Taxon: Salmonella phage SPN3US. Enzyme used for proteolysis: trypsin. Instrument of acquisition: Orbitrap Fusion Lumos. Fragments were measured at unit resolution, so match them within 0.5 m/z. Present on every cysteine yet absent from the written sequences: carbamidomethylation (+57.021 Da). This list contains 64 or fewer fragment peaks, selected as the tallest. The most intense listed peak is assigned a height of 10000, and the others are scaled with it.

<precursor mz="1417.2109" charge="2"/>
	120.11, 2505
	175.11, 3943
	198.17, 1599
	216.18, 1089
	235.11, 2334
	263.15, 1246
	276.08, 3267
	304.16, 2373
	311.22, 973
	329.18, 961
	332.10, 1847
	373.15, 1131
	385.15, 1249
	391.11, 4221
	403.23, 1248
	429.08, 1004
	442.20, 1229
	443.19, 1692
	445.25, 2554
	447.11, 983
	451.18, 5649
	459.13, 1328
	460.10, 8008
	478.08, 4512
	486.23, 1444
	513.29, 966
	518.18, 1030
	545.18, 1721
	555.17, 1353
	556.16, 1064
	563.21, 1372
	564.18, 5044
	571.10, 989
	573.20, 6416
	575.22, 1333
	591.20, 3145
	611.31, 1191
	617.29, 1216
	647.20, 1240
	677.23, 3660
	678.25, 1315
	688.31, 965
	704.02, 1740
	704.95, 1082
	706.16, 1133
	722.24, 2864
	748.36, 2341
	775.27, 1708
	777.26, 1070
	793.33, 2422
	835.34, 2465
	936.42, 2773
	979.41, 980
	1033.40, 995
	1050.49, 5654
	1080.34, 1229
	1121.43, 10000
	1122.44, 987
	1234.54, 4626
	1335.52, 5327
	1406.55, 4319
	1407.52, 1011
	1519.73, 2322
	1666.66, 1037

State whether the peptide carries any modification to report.
No, there is none to report.

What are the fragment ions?
ion	m/z
y1	175.11
y2	304.16
y3	451.18
y4	564.18
y5	677.23
y6	748.36
y7	835.34
y8	936.42
y9	1050.49
y10	1121.43
y11	1234.54
y12	1335.52
y13	1406.55
y13^2+	704.02
y14	1519.73
b2	263.15
b3	391.11
b4	478.08
b5	591.20
b6	722.24
b7	793.33
b9	979.41
b10	1080.34
y9-NH3	1033.40
b3-H2O	373.15
b4-H2O	460.10
b5-H2O	573.20
b7-H2O	775.27
a2	235.11
a5	563.21
imm(F)	120.11
y5 M+1	678.25
y10 M+1	1122.44
y13 M+1	1407.52

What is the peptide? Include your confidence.
1) DFQSLMAGETSFLATLANTSALLFER (secure, 99%)

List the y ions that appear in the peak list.
y1, y2, y3, y4, y5, y6, y7, y8, y9, y10, y11, y12, y13 and y14.

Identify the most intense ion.
The ion y10 gives the peak at m/z 1121.43; it corresponds to the last 10 residues (ANTSALLFER), charge 1+.